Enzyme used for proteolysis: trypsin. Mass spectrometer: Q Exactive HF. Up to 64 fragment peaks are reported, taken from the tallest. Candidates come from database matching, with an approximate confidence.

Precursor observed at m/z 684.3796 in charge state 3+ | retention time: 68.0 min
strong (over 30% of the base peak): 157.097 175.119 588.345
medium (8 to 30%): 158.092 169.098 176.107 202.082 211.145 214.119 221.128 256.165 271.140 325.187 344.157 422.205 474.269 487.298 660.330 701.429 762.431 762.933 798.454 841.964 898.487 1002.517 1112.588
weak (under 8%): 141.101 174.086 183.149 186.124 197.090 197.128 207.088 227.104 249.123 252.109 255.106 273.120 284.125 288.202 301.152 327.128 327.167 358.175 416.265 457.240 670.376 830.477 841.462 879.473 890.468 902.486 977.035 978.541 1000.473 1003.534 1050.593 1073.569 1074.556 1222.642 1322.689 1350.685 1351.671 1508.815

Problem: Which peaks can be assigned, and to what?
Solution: 175.119: y1 +R, 474.269: y4 +IAD, 660.330: y6 +GE, 1112.588: y10, 670.376: y12²⁺ +AR, 762.431: y14²⁺ +AI, 841.462: y16²⁺ +SA, 898.487: y17²⁺ +N, 157.097: b2 +VG, 256.165: b3 +V, 457.240: b5 +NS, 158.092: y1-NH3, 273.120: y2-NH3, 344.157: y3-NH3, 1322.689: y12-NH3, 271.140: internal-GVN, 301.152: internal-VNS, 762.933: y14²⁺ isotope

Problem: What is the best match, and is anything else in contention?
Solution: VGVNSAAIARPELIGEIADR
Confidence: confident, 99%
Probable second peptide in the scan: FTYTRPIVAGDELTAQLR [z=3] - 249.123: b2, 288.202: y2, 416.265: y3, 487.298: y4, 588.345: y5, 701.429: y6, 830.477: y7, 879.473: b7, 978.541: b8, 1002.517: y9